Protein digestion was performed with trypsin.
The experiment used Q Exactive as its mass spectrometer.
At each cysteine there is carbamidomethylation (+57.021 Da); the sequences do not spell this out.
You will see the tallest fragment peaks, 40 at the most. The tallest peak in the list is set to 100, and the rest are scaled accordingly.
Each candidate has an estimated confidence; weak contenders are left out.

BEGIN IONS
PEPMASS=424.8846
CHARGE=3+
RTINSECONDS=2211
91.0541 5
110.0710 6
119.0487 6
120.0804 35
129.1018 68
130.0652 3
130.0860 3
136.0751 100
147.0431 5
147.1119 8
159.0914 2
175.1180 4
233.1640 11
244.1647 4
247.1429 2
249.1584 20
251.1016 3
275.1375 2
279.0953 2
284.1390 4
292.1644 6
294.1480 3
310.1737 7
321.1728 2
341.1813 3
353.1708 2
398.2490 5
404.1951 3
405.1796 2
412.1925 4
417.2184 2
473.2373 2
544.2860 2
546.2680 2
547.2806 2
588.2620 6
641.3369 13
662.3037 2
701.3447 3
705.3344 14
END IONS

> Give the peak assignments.
ion	m/z
y1 +K	147.1119
y2 +M(ox)	294.1480
y5 +PWQ	705.3344
y5 2+	353.1708
y6 2+ +K	417.2184
y1-H2O	129.1018
y1-NH3	130.0860
y3-H2O	404.1951
y3-NH3	405.1796
y4-CH4SO	544.2860
y5-CH4SO	641.3369
y5-CH4SO 2+	321.1728
a2	249.1584
int. PW	284.1390
int. YK	292.1644
int. PWQ	412.1925
Y immonium	136.0751
W immonium	159.0914

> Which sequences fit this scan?
YLYKPWQM(ox)K
Est. probability: 0.99